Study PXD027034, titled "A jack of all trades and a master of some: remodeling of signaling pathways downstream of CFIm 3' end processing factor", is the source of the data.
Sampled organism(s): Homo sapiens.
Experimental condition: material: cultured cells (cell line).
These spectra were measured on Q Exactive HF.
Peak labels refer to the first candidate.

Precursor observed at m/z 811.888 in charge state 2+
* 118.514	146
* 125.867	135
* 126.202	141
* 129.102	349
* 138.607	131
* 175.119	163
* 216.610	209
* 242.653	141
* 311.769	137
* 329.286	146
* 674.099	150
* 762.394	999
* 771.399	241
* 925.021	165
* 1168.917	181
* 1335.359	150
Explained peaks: -
Ranking: no reliable match
Observed mass: 1621.761 Da